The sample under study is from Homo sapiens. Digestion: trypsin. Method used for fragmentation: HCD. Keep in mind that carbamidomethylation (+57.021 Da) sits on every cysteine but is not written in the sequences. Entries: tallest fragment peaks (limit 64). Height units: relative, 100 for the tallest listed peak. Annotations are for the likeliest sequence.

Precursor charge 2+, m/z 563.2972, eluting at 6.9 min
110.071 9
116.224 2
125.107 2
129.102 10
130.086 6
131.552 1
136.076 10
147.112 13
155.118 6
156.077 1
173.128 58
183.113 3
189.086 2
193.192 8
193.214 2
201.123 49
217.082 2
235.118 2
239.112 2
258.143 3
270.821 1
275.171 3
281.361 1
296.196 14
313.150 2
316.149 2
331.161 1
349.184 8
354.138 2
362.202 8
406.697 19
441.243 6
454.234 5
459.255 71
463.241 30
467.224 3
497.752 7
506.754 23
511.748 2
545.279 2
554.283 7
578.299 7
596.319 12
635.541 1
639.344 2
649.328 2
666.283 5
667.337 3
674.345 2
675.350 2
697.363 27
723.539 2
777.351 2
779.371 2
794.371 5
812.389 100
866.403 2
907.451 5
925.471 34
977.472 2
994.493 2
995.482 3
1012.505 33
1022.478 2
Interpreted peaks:
812.39 → y7
459.26 → y4
173.13 → a2
201.12 → b2
925.47 → y8
1012.51 → y9
463.24 → y8 2+
697.36 → y6
506.75 → y9 2+
406.70 → y7 2+
296.20 → b3-H2O
147.11 → y1
596.32 → y5
129.10 → y1-H2O
110.07 → immonium H
362.20 → y3
349.18 → y6 2+
497.75 → y9-H2O 2+
578.30 → y5-H2O
441.24 → y4-H2O
130.09 → y1-NH3
794.37 → y7-H2O
454.23 → y8-H2O 2+
183.11 → b2-H2O
667.34 → b6
275.17 → y2
995.48 → y9-NH3
258.14 → y2-NH3
467.22 → internal IN(deam)TH
649.33 → b6-H2O
639.34 → a6
235.12 → internal HP
354.14 → internal N(deam)TH
994.49 → y9-H2O
313.15 → internal PSQ
239.11 → internal TH
316.15 → internal SIN(deam)
189.09 → internal N(deam)T-CO
217.08 → internal N(deam)T
Putative IDs:
1) LSIN(deam)THPSQK | firm
Molecular formula: C48H80N14O17
Mass error: -2.4 ppm
Intensity explained: 89%
Protein match: Complement C3 (C3, P01024)
Position in protein: 409-418
Organism: Homo sapiens